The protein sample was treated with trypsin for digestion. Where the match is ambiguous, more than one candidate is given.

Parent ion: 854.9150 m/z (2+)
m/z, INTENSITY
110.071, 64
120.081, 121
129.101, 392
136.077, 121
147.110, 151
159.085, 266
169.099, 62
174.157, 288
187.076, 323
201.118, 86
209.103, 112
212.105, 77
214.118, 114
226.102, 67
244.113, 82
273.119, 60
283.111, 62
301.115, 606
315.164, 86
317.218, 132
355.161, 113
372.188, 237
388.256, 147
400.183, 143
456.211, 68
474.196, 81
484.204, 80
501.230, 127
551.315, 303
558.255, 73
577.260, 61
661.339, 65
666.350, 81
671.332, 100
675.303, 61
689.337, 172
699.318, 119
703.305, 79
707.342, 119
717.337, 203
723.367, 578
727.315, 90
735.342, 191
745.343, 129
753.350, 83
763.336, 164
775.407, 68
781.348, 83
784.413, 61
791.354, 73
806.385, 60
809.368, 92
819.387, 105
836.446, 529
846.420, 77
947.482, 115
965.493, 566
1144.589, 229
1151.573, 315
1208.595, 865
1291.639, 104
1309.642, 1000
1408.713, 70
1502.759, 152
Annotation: 129.101 (y(1)-H2O) | 136.077 (immonium Y) | 214.118 (int NV) | 273.119 (a(3)) | 301.115 (b(3)) | 315.164 (int NVT) | 317.218 (y(3)) | 372.188 (a(4)) | 388.256 (y(4)) | 400.183 (b(4)) | 474.196 (int TGWE) | 484.204 (b(5)-NH3) | 501.230 (b(5)) | 551.315 (y(5)) | 558.255 (b(6)) | 666.350 (y(6)) | 723.367 (y(7)) | 836.446 (y(8)) | 947.482 (y(9)-H2O) | 965.493 (y(9)) | 1151.573 (y(10)) | 1208.595 (y(11)) | 1291.639 (y(12)-H2O) | 1309.642 (y(12)) | 1408.713 (y(13))
Best hit: GENVTGWEIGDYAGIK (0.99)
Modified residues: none; Formula: C76H113N19O26; Cleavage: one end was not made by the enzyme